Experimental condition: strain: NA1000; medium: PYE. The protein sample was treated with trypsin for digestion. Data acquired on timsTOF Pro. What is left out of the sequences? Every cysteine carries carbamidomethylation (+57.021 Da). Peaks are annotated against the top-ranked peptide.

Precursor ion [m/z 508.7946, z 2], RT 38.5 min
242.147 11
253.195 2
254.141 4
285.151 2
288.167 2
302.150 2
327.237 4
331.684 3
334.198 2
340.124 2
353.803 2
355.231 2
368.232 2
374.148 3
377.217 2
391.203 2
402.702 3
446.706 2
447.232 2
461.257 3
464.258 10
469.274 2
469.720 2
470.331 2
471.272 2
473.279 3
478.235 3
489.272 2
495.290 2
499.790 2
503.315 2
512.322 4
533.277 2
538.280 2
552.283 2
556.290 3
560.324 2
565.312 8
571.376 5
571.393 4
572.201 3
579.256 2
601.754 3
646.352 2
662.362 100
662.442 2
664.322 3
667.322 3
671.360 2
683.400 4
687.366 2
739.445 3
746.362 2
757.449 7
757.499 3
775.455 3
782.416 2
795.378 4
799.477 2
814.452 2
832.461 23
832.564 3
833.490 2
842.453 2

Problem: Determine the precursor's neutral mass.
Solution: Neutral mass: 1015.575 Da; formula: (m/z − 1.00728) × 2.

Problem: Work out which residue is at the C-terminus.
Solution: Arginine (R).

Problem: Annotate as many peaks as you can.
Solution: 464.258 [y4] | 565.312 [y5] | 662.362 [y6] | 331.684 [y6++] | 775.455 [y7] | 832.461 [y8] | 473.279 [y9++] | 242.147 [b3] | 355.231 [b4] | 447.232 [y4-NH3] | 757.449 [y7-H2O] | 814.452 [y8-H2O] | 327.237 [a4] | 499.790 [parent-H2O++]

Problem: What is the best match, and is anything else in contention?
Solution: AIGLPTAFAR
How sure: firm, 99%

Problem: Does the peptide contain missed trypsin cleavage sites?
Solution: There are none.

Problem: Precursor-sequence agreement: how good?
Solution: Calculated m/z 508.7980 implies an error of -6.7 ppm.

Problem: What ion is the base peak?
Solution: The peak at m/z 662.362 belongs to y6, i.e. the last 6 residues (PTAFAR), charge 1+.